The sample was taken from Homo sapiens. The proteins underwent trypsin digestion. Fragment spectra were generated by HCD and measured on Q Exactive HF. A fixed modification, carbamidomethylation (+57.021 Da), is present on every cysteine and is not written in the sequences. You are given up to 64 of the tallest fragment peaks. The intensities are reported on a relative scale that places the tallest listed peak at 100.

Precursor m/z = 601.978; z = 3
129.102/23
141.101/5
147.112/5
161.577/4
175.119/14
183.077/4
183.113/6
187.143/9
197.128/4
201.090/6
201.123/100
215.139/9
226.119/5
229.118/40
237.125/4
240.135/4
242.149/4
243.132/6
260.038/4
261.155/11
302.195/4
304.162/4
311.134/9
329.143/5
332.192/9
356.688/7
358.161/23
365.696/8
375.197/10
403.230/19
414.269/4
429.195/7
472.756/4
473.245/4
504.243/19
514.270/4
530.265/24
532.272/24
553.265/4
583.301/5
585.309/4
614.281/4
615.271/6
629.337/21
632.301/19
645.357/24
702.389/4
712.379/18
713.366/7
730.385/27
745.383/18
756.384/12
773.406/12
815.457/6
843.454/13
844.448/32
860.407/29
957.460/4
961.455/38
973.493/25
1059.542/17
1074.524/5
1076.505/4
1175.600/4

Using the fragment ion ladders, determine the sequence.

The precursor sits at m/z 601.978 with charge 3+, so the neutral mass is 1802.912 Da.

y ions read from the C-terminal end; the starting point is water plus a proton (19.018):
y1 175.119: +156.101 = R
y2 304.162: +129.043 = E
y3 375.197: +71.035 = A
y4 504.243: +129.046 = E
y5 632.301: +128.058 = Q
y6 745.383: +113.082 = L/I
y7 860.407: +115.024 = D
y8 961.455: +101.048 = T
y9 1074.524: +113.069 = L/I
Subtracting the last y ion from MH+: 729.40 = an unresolved gap

The b series goes from the N-terminus, and its starting value is a proton (1.007):
b ion 473.245: +472.238 = an unresolved gap
b ion 530.265: +57.020 = G
b ion 629.337: +99.072 = V
b ion 730.385: +101.048 = T
b ion 843.454: +113.069 = L/I
b ion 1059.542: +216.088 = possibly D + T, or E + S

The steps fix <gap 472.238>GVTLTDLQEAER, where a mass stands for residues that they leave open. Read L as L or I.

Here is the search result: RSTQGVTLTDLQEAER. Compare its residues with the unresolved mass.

472.238: RSTQ, 472.239 by calculation
Calculated mass 1802.912 Da; observed 1802.912 Da.

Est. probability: 99%
Annotated peaks: 175.119 -> y(1), 237.125 -> b(4)++, 304.162 -> y(2), 311.134 -> QEA-H2O internal, 329.143 -> QEA internal, 356.688 -> b(7)-H2O++, 365.696 -> b(7)++, 375.197 -> y(3), 472.756 -> b(9)++, 473.245 -> b(4), 504.243 -> y(4), 530.265 -> b(5), 614.281 -> y(5)-H2O, 615.271 -> y(5)-NH3, 629.337 -> b(6), 632.301 -> y(5), 702.389 -> a(7), 712.379 -> b(7)-H2O, 713.366 -> b(7)-NH3, 730.385 -> b(7), 745.383 -> y(6), 843.454 -> b(8), 860.407 -> y(7), 961.455 -> y(8), 1059.542 -> b(10), 1074.524 -> y(9), 1175.600 -> y(10)
Apparently also in the isolation window: DLEAQIEAANK (2+), giving 147.112 -> y(1), 229.118 -> b(2), 261.155 -> y(2), 332.192 -> y(3), 358.161 -> b(3), 403.230 -> y(4), 429.195 -> b(4), 532.272 -> y(5), 645.357 -> y(6), 844.448 -> y(8), 973.493 -> y(9)